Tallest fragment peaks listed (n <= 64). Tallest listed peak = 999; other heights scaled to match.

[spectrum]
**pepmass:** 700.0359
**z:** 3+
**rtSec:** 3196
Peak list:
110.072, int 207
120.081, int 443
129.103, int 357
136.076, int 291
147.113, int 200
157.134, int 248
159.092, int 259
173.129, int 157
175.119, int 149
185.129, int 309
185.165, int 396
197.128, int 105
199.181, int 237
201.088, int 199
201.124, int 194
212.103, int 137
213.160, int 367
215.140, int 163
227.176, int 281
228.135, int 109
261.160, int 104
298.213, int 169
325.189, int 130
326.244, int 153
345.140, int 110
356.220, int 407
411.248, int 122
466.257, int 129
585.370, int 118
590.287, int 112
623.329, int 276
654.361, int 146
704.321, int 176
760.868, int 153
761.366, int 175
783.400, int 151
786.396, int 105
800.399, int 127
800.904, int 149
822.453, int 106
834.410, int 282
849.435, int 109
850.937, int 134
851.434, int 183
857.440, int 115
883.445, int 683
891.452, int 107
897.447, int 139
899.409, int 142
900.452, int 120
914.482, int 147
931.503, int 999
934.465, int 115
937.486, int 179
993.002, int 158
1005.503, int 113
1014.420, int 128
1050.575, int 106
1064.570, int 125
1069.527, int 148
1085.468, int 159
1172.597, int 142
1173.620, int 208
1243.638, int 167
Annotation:
* 110.072 = H immonium
* 120.081 = F immonium
* 136.076 = Y immonium
* 159.092 = W immonium
* 175.119 = y1
* 185.165 = a2
* 213.160 = b2
* 326.244 = b3
* 411.248 = y3
* 623.329 = y5
* 786.396 = y6
* 883.445 = y7
* 934.465 = y16-H2O++
* 1069.527 = y8
Best hit: VLLVQGSAFNWPYPDHVR (confidence 0.90)
Modified residues: none
Monoisotopic mass: 2097.0796 Da
Precursor mass error: +3.0 ppm
Matched intensity: 29%
Backbone bonds with an ion: 8 of 17
Neutral mass: 2097.086 Da
Residues the ladder does not order: V1-L2, V4-N10, P14-D15, H16-V17

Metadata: Cleaved with trypsin. Instrument and fragmentation method: Orbitrap Fusion Lumos, HCD.